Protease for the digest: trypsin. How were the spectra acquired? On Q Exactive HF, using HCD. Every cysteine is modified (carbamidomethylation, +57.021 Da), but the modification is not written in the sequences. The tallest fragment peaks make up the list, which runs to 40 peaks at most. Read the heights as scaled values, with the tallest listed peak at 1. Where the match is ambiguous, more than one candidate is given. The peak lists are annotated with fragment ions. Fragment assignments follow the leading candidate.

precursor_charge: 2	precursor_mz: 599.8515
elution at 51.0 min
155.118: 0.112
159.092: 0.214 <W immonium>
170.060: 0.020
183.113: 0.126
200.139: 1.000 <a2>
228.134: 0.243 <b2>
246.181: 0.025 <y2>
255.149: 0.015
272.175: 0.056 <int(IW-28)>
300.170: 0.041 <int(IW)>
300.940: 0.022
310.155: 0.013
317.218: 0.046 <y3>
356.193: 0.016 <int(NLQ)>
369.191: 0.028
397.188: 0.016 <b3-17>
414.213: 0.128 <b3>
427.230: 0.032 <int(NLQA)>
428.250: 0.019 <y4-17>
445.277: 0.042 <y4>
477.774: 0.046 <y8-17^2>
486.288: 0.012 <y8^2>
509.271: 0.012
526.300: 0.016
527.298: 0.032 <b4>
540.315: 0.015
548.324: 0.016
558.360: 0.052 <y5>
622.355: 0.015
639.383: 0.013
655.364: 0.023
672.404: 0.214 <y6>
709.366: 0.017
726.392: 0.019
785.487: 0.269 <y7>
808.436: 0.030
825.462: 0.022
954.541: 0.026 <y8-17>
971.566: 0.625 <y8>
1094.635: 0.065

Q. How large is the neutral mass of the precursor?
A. 1197.688 Da [(m/z − 1.00728) × 2].

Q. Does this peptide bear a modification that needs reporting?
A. None to report.

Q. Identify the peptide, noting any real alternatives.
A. NIWLNLQAVK, probability 0.99

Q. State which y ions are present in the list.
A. y2, y3, y4, y5, y6, y7 and y8.